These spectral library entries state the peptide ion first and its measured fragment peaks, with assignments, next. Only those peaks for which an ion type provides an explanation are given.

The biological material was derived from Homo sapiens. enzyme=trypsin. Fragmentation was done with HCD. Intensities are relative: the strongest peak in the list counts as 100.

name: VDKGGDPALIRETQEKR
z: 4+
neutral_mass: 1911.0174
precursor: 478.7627
mz: [101.071, 102.055, 115.051, 141.102, 158.093, 169.097, 175.119, 187.108, 199.181, 215.103, 227.175, 230.077, 244.129, 286.638, 303.214, 331.185, 335.164, 358.172, 391.563, 425.238, 425.489, 432.257, 447.593, 453.995, 454.246, 473.758, 474.264, 485.936, 521.787, 523.951, 530.299, 554.256, 566.649, 572.268, 578.329, 586.841, 604.991, 622.360, 662.375, 670.886, 740.360, 785.421]
intensity: [5, 10, 5, 11, 5, 14, 32, 11, 65, 9, 21, 6, 13, 6, 23, 5, 18, 13, 7, 15, 17, 6, 82, 13, 11, 6, 6, 5, 5, 6, 49, 9, 19, 40, 10, 100, 17, 45, 5, 57, 9, 22]
annotation: ["imm(Q)", "imm(E)", "internal-GG", "internal-PA-CO", "y1-NH3", "internal-PA", "y1", "a2", "internal-LI-CO", "b2", "internal-LI", "internal-GGD", "internal-DK", "b6^2+", "y2", "y5^2+", "b7^2+", "internal-DKGG", "y9^3+", "y15^4+", "y15^4+ M+1", "y3", "y11^3+", "y16^4+", "y16^4+ M+1", "y7^2+", "prec-H2O^4+", "y12^3+", "y8-NH3^2+", "y14^3+", "y8^2+", "b6-H2O", "y15^3+", "b6", "y9-NH3^2+", "y9^2+", "y16^3+", "y10^2+", "y11-NH3^2+", "y11^2+", "b8", "y14^2+"]
Match probability: 99%

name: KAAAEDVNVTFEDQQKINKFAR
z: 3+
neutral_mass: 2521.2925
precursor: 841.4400
mz: [101.071, 101.108, 102.055, 120.081, 175.119, 200.139, 342.215, 393.225, 558.324, 566.834, 635.358, 812.924, 835.435, 835.767, 898.456, 969.021, 1026.536, 1091.047, 1126.562, 1132.658, 1162.086, 1197.606]
intensity: [13, 13, 26, 20, 97, 20, 28, 19, 45, 25, 18, 22, 52, 100, 19, 23, 23, 66, 20, 17, 67, 85]
annotation: ["imm(Q)", "a1", "imm(E)", "imm(F)", "y1", "b2", "b4", "y3", "y9-NH3^2+", "y9^2+", "y5", "y13^2+", "prec-H2O^3+", "prec-NH3^3+", "b9", "y16^2+", "y17^2+", "y18^2+", "y19^2+", "y9", "y20^2+", "y21^2+"]
Match probability: 99%